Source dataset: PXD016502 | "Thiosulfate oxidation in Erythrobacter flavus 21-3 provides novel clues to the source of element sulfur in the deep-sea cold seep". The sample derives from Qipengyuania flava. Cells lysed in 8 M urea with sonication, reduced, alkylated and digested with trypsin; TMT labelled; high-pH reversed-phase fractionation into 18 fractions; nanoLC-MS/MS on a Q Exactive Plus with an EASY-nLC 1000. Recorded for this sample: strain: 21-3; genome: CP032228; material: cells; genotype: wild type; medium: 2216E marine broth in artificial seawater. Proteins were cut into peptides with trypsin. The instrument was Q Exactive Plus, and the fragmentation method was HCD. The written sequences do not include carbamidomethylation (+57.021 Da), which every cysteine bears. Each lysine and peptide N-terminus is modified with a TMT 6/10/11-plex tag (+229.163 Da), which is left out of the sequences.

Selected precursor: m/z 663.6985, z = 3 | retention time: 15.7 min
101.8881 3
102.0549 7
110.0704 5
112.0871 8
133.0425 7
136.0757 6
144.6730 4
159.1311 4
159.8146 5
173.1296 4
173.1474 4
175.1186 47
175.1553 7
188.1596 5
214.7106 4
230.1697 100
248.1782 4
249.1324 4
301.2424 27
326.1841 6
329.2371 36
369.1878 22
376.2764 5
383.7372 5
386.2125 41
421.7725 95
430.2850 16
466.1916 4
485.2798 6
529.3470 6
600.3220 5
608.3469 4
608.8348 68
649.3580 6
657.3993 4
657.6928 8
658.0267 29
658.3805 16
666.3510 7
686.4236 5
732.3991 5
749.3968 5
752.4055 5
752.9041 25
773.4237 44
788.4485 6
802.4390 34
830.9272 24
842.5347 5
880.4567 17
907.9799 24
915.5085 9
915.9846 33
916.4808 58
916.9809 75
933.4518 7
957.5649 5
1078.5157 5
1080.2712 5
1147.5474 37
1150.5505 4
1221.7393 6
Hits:
1) VTVEDCVDKVPNR | 0.99
PTMs: only the fixed ones
Explained intensity: 68%
Bonds covered: 11 of 12
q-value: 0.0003
Source protein: DNA-directed RNA polymerase subunit omega (rpoZ, A0A222EXU7)
Location: 4-16
Protein's organism: Qipengyuania flava
Residues whose order the peaks leave open: P11-N12
Assignments: 102.0549 immonium E, 112.0871 immonium R-NH3, 133.0425 immonium C(cam), 175.1186 y(1), 230.1697 cleaved tag, 301.2424 a(1), 329.2371 b(1), 369.1878 y(3)-NH3, 386.2125 y(3), 421.7725 y(5)++, 430.2850 b(2), 485.2798 y(4), 529.3470 b(3), 600.3220 y(8)-NH3++, 608.8348 y(8)++, 657.6928 parent-H2O+++, 658.0267 parent-NH3+++, 666.3510 y(9)++, 752.9041 b(9)++, 773.4237 b(5), 802.4390 b(10)++, 830.9272 y(12)++, 842.5347 y(5), 907.9799 b(12)++, 933.4518 b(6), 957.5649 y(6), 1147.5474 b(8)